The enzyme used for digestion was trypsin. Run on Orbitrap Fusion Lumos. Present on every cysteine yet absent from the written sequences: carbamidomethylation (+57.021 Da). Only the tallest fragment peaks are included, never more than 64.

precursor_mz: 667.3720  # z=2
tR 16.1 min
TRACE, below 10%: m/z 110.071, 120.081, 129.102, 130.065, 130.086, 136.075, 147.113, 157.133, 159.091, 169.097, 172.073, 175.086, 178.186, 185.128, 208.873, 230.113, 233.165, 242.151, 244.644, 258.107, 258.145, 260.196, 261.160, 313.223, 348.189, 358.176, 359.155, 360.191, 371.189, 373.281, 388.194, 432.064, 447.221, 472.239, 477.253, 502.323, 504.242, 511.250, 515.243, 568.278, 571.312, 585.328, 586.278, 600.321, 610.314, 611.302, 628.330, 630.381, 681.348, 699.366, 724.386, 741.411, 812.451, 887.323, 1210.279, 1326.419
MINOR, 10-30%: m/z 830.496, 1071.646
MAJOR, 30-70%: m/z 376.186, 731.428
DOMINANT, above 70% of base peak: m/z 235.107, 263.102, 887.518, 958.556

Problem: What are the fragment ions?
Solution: 120.081 -> imm F, 129.102 -> y1-H2O+, 130.086 -> y1-NH3+, 147.113 -> y1+, 157.133 -> LA-CO internal, 185.128 -> LA internal, 230.113 -> TQ internal, 233.165 -> FL-CO internal, 235.107 -> a2+, 242.151 -> LAG internal, 258.107 -> QE internal, 258.145 -> GVT internal, 260.196 -> y2+, 261.160 -> FL internal, 263.102 -> b2+, 348.189 -> a3+, 358.176 -> b3-H2O+, 359.155 -> TQE internal, 371.189 -> QEL internal, 373.281 -> y3+, 376.186 -> b3+, 447.221 -> b4+, 472.239 -> TQEL internal, 502.323 -> y4+, 504.242 -> b5+, 630.381 -> y5+, 731.428 -> y6+, 830.496 -> y7+, 887.518 -> y8+, 958.556 -> y9+, 1071.646 -> y10+

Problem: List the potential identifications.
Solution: DFLAGVTQELIK
Confidence: 99%

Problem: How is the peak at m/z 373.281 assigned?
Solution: m/z 373.281: y3+, the last 3 residues (LIK), charge 1+.

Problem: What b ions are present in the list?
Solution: b2, b3, b4 and b5.

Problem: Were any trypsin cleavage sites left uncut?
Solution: None present.